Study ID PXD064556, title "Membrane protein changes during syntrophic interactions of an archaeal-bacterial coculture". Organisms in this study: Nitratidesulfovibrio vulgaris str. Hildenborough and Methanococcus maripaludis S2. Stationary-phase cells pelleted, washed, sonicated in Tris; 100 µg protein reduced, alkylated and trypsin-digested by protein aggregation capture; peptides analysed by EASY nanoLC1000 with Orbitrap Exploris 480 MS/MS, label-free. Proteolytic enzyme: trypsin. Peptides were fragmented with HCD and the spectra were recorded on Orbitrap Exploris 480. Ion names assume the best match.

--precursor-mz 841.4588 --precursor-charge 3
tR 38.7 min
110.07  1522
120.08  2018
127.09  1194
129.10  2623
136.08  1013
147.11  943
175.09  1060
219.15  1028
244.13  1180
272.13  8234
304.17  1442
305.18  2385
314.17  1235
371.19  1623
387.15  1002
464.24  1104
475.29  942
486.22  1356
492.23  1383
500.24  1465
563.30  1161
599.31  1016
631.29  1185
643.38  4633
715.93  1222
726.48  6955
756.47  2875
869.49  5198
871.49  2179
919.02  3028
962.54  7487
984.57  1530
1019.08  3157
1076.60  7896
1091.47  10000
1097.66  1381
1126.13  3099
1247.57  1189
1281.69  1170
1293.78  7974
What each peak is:
| m/z | ion |
|---|---|
| 147.11 | y1 |
| 305.18 | y3 |
| 475.29 | y5 |
| 643.38 | y7 |
| 756.47 | y8 |
| 871.49 | y9 |
| 984.57 | y10 |
| 1097.66 | y11 |
| 1293.78 | y13 |
| 715.93 | y14^2 |
| 869.49 | y17^2 |
| 919.02 | y18^2 |
| 962.54 | y19^2 |
| 1019.08 | y20^2 |
| 1076.60 | y21^2 |
| 1126.13 | y22^2 |
| 272.13 | b3 |
| 371.19 | b4 |
| 486.22 | b5 |
| 599.31 | b6 |
| 129.10 | y1-H2O |
| 244.13 | a3 |
| 314.17 | int(DVV) |
| 110.07 | immonium H |
| 136.08 | immonium Y |
First choice: GDVVDLSVGYSHPVLIDLPAGISAK (firm)
Calculated monoisotopic mass: 2521.3428 Da
Mass error: +4.7 ppm
Bond coverage: 16 of 24
Protein: Large ribosomal subunit protein uL6 (rplF, Q72CG5)
Residues: 100-124
Measured neutral mass: 2521.355 Da
Residues whose order the peaks leave open: G1-V3, G9-S11, P13-V14, P19-A20, G21-I22, S23-A24